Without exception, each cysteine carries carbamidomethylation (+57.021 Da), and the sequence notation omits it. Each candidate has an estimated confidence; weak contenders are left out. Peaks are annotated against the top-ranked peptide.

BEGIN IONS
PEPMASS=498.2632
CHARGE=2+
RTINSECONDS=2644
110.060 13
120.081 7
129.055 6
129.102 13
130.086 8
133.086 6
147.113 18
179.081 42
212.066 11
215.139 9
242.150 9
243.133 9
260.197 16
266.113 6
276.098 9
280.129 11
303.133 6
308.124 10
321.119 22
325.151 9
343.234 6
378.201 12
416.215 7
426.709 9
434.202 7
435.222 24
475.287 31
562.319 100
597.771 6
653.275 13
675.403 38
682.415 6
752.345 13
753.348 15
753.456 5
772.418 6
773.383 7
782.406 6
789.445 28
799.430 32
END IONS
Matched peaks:
129.102  y1-H2O
130.086  y1-NH3
147.113  y1
179.081  a1
242.150  QL internal
260.197  y2
416.215  SSQL internal
434.202  b3
475.287  y4
562.319  y5
772.418  y7-NH3
789.445  y7
First choice: (carb)-YLNSSQLK (0.70) / (carb)-YNLSSQLK (0.30)
Observed mass: 994.512 Da

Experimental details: Organism(s): Homo sapiens. Fragmentation used: HCD.